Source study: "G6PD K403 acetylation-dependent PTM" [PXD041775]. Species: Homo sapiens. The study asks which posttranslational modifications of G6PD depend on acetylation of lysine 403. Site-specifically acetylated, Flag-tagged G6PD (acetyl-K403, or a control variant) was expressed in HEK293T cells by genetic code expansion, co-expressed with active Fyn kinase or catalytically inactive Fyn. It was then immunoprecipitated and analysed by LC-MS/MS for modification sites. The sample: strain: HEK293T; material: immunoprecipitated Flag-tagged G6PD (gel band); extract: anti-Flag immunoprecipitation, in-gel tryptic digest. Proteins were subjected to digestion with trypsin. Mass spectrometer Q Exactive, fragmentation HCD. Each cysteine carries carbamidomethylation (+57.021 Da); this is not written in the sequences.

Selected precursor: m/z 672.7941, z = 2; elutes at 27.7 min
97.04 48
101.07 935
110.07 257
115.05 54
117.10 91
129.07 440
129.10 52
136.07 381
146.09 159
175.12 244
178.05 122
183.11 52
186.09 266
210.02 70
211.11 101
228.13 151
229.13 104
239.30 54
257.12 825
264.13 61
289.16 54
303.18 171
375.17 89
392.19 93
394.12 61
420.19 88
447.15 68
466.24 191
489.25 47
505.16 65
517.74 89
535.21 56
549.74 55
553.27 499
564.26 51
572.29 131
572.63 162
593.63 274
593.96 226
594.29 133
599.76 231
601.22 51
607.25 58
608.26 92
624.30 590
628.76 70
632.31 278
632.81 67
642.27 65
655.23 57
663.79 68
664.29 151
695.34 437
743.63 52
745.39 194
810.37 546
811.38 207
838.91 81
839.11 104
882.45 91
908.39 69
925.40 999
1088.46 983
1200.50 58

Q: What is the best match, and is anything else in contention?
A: AGQYDDAASYQR
Estimated confidence: firm

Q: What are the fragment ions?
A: 925.40 (y8); 1088.46 (y9); 101.07 (a2); 257.12 (b3); 624.30 (y5); 810.37 (y7); 553.27 (y4); 129.07 (b2); 695.34 (y6); 136.07 (immonium Y); 186.09 (internal GQ); 175.12 (y1); 599.76 (y10-H2O++); 466.24 (y3); 303.18 (y2); 229.13 (a3); 392.19 (a4); 420.19 (b4); 628.76 (y11-NH3++); 663.79 (prec-H2O++); 394.12 (internal YDD); 535.21 (b5)

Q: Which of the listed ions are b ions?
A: b2, b3, b4 and b5.

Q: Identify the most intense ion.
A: m/z 925.40 represents y8, namely the last 8 residues (DDAASYQR), charge 1+.

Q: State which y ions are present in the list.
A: y1, y2, y3, y4, y5, y6, y7, y8 and y9.

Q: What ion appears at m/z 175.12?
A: Peak at m/z 175.12, assigned y1: the last residue (R), charge 1+.